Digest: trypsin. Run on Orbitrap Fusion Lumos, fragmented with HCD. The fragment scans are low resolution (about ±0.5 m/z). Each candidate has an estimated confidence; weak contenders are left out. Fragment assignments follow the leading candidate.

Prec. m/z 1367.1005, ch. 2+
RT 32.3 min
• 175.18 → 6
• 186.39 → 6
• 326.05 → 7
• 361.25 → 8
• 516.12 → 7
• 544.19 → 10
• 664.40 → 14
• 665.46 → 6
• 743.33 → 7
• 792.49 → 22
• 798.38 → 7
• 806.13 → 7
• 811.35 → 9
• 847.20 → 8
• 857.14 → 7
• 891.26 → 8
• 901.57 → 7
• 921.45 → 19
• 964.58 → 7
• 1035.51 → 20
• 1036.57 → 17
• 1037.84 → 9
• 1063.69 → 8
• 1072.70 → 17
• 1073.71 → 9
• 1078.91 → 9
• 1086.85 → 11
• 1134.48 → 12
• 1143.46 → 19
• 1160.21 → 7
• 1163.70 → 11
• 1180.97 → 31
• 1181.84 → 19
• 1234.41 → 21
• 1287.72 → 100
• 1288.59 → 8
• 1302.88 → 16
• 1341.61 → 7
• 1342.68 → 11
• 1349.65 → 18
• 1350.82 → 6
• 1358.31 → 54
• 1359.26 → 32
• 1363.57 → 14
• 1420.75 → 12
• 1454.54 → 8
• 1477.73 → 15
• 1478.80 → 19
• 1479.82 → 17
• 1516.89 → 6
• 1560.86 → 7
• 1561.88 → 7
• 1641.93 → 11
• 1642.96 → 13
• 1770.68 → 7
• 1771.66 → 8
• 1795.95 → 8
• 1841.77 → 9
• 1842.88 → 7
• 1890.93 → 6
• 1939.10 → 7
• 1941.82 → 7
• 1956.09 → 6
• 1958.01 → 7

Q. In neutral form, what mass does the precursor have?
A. The m/z less the proton mass (1.00728), all multiplied by 2, is 2732.186 Da.

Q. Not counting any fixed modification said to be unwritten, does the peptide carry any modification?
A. No, none.

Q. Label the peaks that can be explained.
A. y1+ +R at 175.18; y3+ +EG at 361.25; y6+ +GFV at 664.40; y7+ +Q at 792.49; y8+ +E at 921.45; y9+ +N at 1035.51; y10+ +K at 1163.70; y11+ +A at 1234.41; y12+ +E at 1363.57; y13+ +D at 1478.80; y14+ +Y at 1641.93; y15+ +E at 1770.68; y16+ +A at 1841.77; y17+ +N at 1956.09; y19++ +SE at 1086.85; y20++ +L at 1143.46; y23++ +FGD at 1302.88; b17+ at 1941.82; y17-NH3+ at 1939.10; b5-H2O+ at 544.19; b16-NH3+ at 1795.95; a12+ at 1342.68; precursor-H2O++ at 1358.31; y6+ M+1 at 665.46; y13+ M+1 at 1479.82; y14+ M+1 at 1642.96; y15+ M+1 at 1771.66; y16+ M+1 at 1842.88

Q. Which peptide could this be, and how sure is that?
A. EFGDLSENAEYDEAKNEQGFVEGR (0.99)